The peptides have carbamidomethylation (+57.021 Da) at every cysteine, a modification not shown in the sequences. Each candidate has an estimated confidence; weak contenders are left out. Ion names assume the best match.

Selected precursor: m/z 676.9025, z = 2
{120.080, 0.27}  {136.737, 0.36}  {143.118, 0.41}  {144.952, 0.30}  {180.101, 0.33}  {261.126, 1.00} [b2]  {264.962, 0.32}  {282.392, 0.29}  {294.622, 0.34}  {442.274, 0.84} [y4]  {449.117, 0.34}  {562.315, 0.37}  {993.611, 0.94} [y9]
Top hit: LM[+15.9949]VPLLIDPAVR (prob. 0.90)
Mods: oxidation on M2 | Error: +0.5 ppm | Bonds covered: 3 of 11 | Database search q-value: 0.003 | Protein match: Acetylcholine regulator unc-18 (unc-18, P34815) | Protein positions: 388-399 | Species: Caenorhabditis elegans | Measured neutral mass: 1351.790 Da

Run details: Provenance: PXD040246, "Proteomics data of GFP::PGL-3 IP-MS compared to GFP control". Origin (species): Caenorhabditis elegans. Sample details: material: embryos; treatment: heat stress (26 °C); extract: GFP-Trap immunoprecipitation. Digestion enzyme: trypsin. Acquisition: HCD on Orbitrap Exploris 480.